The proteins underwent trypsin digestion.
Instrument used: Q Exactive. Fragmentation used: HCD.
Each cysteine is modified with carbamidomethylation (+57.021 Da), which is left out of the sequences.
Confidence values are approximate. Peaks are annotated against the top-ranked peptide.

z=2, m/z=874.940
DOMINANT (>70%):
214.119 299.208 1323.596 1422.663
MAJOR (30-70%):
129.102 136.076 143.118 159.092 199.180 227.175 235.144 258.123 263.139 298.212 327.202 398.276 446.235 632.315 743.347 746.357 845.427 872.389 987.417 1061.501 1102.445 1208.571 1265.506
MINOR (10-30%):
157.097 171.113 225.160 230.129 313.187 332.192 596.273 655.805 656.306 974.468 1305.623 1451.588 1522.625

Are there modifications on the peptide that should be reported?
Modifications to report: none.

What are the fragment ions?
332.192  y3 +NAK
446.235  y4 +N
632.315  y5 +W
746.357  y6 +N
845.427  y7 +V
974.468  y8 +E
1061.501  y9 +S
1208.571  y10 +F
1323.596  y11 +D
1422.663  y12 +V
157.097  b2 +GV
214.119  b3 +G
327.202  b4 +I
596.273  y10-NH3²⁺
129.102  a2
299.208  a4
143.118  int GI-CO
171.113  int GI
159.092  immonium W

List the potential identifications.
GVGIVDFSEVNWNNAK
Confidence: 0.90

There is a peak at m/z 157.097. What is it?
The ion observed at m/z 157.097 is b2. It represents the first 2 residues (GV), charge 1+.